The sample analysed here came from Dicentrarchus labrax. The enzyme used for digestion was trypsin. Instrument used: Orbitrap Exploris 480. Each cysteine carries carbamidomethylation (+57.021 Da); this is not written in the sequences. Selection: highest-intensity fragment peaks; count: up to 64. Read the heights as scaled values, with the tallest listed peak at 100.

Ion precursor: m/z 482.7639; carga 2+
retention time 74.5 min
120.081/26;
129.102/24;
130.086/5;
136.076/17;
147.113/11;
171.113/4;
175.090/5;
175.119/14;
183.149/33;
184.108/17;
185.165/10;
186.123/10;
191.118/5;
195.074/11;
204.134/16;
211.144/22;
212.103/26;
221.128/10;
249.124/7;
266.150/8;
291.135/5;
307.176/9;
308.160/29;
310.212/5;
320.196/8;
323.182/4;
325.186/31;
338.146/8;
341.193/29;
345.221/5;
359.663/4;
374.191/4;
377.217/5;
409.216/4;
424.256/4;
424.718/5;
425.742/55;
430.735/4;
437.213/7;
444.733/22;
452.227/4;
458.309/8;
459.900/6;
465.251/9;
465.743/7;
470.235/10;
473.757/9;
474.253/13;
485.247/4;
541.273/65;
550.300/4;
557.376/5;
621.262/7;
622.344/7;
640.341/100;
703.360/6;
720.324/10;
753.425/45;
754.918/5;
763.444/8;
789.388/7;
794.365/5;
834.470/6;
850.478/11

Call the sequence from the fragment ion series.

Precursor (2+) at m/z 482.7639: neutral mass 963.513 Da.

y series read C-terminus first; origin at water plus a proton (19.018):
y1 147.113: +128.095 = K
y2 204.134: +57.021 = G
y3 341.193: +137.059 = H
y4 470.235: +129.042 = E
y5 541.273: +71.038 = A
y6 640.341: +99.068 = V
y7 753.425: +113.084 = L/I
y8 850.478: +97.053 = P
Gap from the last y ion to MH+: 114.04 = N

The b ladder begins at 1.007 (a proton) and is read from the N-terminus:
b2 212.103: +211.096 = a gap, perhaps N + P
b3 325.186: +113.083 = L/I
b4 424.256: +99.070 = V

The spectrum is assigned to NPLVAEHGK, calculated mass 963.514 Da. The mass differences alone cannot distinguish L from I.

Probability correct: 99%
Assignments:
  640.34 y6
  541.27 y5
  425.74 y8++
  753.43 y7
  183.15 int PL-CO
  325.19 b3
  308.16 b3-NH3
  341.19 y3
  212.10 b2
  129.10 y1-H2O
  211.14 int PL
  184.11 a2
  204.13 y2
  474.25 p-NH3++
  195.07 b2-NH3
  850.48 y8
  147.11 y1
  186.12 y2-H2O
  470.24 y4
  307.18 b3-H2O
  473.76 p-H2O++
  338.15 int AEH
  437.21 int VAEH
  310.21 int PLV
  130.09 y1-NH3
  377.22 y7++
  452.23 y4-H2O
  323.18 y3-H2O
  424.26 b4
  171.11 int VA